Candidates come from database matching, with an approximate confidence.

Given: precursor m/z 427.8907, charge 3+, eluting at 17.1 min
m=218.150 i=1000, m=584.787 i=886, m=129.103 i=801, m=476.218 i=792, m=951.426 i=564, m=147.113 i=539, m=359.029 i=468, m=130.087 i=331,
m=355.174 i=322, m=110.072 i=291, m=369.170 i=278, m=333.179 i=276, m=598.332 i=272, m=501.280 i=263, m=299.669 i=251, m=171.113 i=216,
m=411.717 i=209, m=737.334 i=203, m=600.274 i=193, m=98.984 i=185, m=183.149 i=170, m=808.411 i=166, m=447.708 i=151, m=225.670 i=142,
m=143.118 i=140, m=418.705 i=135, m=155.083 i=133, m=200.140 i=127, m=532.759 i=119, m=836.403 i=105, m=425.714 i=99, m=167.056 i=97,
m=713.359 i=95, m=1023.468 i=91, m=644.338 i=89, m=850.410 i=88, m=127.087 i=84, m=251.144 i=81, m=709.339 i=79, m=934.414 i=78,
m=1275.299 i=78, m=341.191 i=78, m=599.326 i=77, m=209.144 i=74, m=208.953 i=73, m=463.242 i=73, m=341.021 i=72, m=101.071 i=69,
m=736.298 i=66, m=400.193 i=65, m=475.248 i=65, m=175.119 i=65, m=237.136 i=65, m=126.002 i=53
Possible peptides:
* LGADRAEHVDAK, 0.99
Modifications: none
Formula: C53H88N18O19
Precursor mass error: +2.3 ppm
Explained intensity: 46%
Cleavages seen: 8 of 11
Observed mass: 1280.650 Da
Order not shown by the fragments: A3-D4, R5-E7
Annotated peaks:
- Imm-H, 110.072
- y1-H2O, 129.103
- y1-NH3, 130.087
- a2, 143.118
- y1, 147.113
- b2, 171.113
- y2-H2O, 200.140
- y2, 218.150
- y3, 333.179
- int(GADR), 400.193
- b8++, 425.714
- y8++, 463.242
- b9++, 475.248
- b10++, 532.759
- y11++, 584.787
- b7, 713.359
- b8, 850.410
- y9-NH3, 1023.468

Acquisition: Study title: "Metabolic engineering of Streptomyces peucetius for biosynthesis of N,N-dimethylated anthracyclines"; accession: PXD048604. The biological material was derived from Streptomyces peucetius subsp. caesius. Protease: trypsin. Data were collected with HCD fragmentation on Q Exactive HF.